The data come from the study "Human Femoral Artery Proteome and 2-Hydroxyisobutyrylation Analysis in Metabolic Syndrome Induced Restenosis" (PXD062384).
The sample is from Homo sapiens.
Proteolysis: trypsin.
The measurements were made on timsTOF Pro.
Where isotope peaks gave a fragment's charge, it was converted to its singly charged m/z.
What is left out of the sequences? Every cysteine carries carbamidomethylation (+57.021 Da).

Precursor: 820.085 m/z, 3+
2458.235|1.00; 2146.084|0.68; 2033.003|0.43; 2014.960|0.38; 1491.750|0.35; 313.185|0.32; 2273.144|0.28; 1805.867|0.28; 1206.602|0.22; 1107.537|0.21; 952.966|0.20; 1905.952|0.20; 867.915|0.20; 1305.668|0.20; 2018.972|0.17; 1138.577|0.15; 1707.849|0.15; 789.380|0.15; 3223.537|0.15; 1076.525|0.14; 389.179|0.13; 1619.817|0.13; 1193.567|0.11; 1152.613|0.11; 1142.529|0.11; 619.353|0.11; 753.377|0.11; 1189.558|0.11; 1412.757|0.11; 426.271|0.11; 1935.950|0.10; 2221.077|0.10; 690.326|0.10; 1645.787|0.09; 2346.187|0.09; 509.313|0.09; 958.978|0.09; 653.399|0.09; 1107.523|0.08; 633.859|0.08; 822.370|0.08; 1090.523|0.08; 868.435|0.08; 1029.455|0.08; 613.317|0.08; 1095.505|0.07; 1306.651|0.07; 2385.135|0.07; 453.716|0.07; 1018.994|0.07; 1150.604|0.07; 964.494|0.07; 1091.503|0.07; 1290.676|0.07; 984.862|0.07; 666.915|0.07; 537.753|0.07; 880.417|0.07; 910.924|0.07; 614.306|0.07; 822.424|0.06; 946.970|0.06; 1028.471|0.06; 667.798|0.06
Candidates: {"LAQLQVAYHQLFQEYDNHIK": "fairly confident, 90%"}
PTMs: none
Elemental formula: C113H168N30O32
Calculated mass: 2457.2441 Da
Matched intensity: 46%
Backbone bonds with an ion: 9 of 19
Protein: NF-kappa-B essential modulator (IKBKG, Q9Y6K9)
Residues: 227-246
Residues the ladder does not order: L1-Q3, Y8-Q10, Q13-E14, Y15-K20
Fragment assignments:
b3 313.185
b4 426.271
b6 653.399
y6 789.380
y13^2 867.915
y15^2 952.966
y8-H2O 1028.471
y8-NH3 1029.455
b18-NH3^2 1091.503
b10 1152.613
y9 1193.567
y10 1306.651
b12 1412.757
y14 1805.867
y16-H2O 2014.960
y16 2033.003
y17 2146.084
precursor 2458.235